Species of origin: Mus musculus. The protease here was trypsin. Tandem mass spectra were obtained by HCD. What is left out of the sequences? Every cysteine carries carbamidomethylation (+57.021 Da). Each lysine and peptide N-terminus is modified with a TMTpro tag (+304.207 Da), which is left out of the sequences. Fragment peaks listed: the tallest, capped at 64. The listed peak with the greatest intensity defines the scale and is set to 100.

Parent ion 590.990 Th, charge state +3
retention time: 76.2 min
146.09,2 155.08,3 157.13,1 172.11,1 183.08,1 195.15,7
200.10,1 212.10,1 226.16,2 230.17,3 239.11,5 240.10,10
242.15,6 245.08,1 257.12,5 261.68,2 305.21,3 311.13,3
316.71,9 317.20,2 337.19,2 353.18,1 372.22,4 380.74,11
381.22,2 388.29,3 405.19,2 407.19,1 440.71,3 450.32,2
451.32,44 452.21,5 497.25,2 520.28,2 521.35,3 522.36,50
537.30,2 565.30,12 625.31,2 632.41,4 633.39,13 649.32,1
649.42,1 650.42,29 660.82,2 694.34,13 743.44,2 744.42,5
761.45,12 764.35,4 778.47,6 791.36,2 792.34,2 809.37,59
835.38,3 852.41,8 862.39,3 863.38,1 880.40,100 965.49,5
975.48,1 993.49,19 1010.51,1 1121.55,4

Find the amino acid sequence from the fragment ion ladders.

The precursor sits at m/z 590.990 with charge 3+, so the neutral mass is 1769.948 Da.

The y-ion series, read from the C-terminus, with a start of 19.018 (water plus a proton):
y1 451.32: +432.30 = K(+304.21)
y2 522.36: +71.04 = A
y3 650.42: +128.06 = Q
y4 778.47: +128.05 = Q
Beyond the last y ion, up to the whole peptide (MH+): 992.49 = unidentified residues

From a start of one proton (1.007), the b ions read from the N-terminal end:
b(n) 809.37: +808.36 = unidentified residues
b(n) 880.40: +71.03 = A
b(n) 993.49: +113.09 = L/I
b(n) 1121.55: +128.06 = Q
Difference between MH+ less water and the last b ion: 631.39 = unidentified residues

These steps get as far as [808.36]ALQQAK, leaving the gaps open. Each L may be isoleucine.

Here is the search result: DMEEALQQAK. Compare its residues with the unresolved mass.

[+304.2071]-DMEE accounts for the 808.36 gap (calc. 808.360).
The peptide's calculated mass is 1769.948 Da.

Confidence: 99%
Fragment ions: y1 at 451.32, y1 2+ at 226.16, y2 at 522.36, y2 2+ at 261.68, y3 at 650.42, y4 at 778.47, b4 at 809.37, b5 at 880.40, b6 at 993.49, b7 at 1121.55, y3-H2O at 632.41, y3-NH3 at 633.39, y3-NH3 2+ at 317.20, y4-NH3 at 761.45, y4-NH3 2+ at 381.22, b4-H2O at 791.36, b5-H2O at 862.39, b6-H2O at 975.48, a5 at 852.41, a6 at 965.49, int(QA-CO) at 172.11, int(QA) at 200.10, int(LQ) at 242.15, int(QQ) at 257.12, cleaved tag at 305.21